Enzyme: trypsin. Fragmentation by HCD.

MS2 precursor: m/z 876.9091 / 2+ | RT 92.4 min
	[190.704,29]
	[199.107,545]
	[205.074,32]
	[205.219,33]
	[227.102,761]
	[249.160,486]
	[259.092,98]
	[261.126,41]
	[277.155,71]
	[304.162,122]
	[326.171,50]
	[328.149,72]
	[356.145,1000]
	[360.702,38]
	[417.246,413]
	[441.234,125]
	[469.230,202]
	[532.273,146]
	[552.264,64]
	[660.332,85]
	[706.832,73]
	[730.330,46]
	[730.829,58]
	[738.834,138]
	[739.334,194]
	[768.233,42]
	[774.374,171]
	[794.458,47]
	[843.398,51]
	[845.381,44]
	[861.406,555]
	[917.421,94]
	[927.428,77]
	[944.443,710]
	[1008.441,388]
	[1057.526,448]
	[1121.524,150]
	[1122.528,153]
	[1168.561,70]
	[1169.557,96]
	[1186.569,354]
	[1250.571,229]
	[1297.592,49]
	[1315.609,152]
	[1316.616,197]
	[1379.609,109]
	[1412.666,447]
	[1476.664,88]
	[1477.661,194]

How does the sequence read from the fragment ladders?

The precursor's neutral mass is 1751.804 Da, given m/z 876.9091 and charge 2+.

Reading the y ions from the C-terminus, with water plus a proton (19.018) as the start:
y2 304.162: +285.144 = maybe E + R, or V + W; order not shown
y3 417.246: +113.084 = L/I
y4 532.273: +115.027 = D
y5 660.332: +128.059 = Q
y6 774.374: +114.042 = N
y7 861.406: +87.032 = S
y8 1008.441: +147.035 = M(+15.99)
y9 1121.524: +113.083 = L/I
y10 1250.571: +129.047 = E
y11 1379.609: +129.038 = E
y12 1476.664: +97.055 = P
MH+ exceeds the last y ion by 276.15, corresponding to maybe L/I + Y; order not shown

So far the sequence reads <276.15>PEELM[Oxidation]SNQDL<285.144>, with masses in place of the unread parts. Read L as L or I.

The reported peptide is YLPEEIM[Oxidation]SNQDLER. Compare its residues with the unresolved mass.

276.15 Da is YL, whose residues add up to 276.147.
285.144 Da is ER, whose residues add up to 285.144.
Calculated mass 1751.804 Da; observed 1751.804 Da.

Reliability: 0.99
Ions assigned: 249.160 -> a2 | 277.155 -> b2 | 304.162 -> y2 | 356.145 -> PEE internal | 417.246 -> y3 | 469.230 -> LPEE internal | 532.273 -> y4 | 552.264 -> y9-H2O^2 | 660.332 -> y5 | 706.832 -> y12-CH4SO^2 | 738.834 -> y12^2 | 739.334 -> y12^2 isotope | 774.374 -> y6 | 843.398 -> y7-H2O | 861.406 -> y7 | 944.443 -> y8-CH4SO | 1008.441 -> y8 | 1057.526 -> y9-CH4SO | 1121.524 -> y9 | 1122.528 -> y9 isotope | 1186.569 -> y10-CH4SO | 1250.571 -> y10 | 1315.609 -> y11-CH4SO | 1316.616 -> y11-CH4SO isotope | 1379.609 -> y11 | 1412.666 -> y12-CH4SO | 1476.664 -> y12